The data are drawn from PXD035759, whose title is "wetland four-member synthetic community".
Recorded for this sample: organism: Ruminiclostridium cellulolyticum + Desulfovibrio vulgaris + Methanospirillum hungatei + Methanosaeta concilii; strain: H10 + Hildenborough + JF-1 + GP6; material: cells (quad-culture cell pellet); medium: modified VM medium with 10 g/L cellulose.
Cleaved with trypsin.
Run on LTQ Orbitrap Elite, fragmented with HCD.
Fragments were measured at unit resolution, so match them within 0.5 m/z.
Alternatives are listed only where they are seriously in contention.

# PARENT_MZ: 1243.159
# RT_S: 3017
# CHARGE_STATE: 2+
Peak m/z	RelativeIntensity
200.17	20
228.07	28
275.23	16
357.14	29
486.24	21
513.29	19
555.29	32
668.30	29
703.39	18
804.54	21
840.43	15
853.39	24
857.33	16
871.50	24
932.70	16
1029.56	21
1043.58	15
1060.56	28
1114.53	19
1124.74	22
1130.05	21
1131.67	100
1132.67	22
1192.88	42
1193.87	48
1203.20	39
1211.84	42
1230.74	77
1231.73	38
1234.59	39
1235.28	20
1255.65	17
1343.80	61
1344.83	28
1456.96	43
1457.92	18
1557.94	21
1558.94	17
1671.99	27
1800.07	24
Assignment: NIEESLQNTLIVAQQTGEEIKK
Probability: 99%
Close rivals: none in contention
Molecular formula: C106H181N29O39
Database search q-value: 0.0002
Source protein: DivIVA family protein (Ccel_0600, B8I757)
Protein positions: 62-83
Organism: Ruminiclostridium cellulolyticum
Stretches of unproven order: N1-I2, S5-L6, G17-I20
Explained peaks: 200.17 a(2), 228.07 b(2), 275.23 y(2), 357.14 b(3), 486.24 b(4), 555.29 b(5)-18, 668.30 b(6)-18, 703.39 y(6), 804.54 y(7), 932.70 y(8), 1029.56 b(9), 1043.58 y(9)-17, 1060.56 y(9), 1114.53 a(10) or y(10)-17, 1124.74 b(10)-18, 1130.05 y(20)^2, 1131.67 y(10), 1132.67 y(10) isotope, 1230.74 y(11), 1231.73 y(11) isotope, 1234.59 prec-18^2, 1255.65 b(11), 1343.80 y(12), 1344.83 y(12) isotope, 1456.96 y(13), 1457.92 y(13) isotope, 1557.94 y(14), 1558.94 y(14) isotope, 1671.99 y(15), 1800.07 y(16)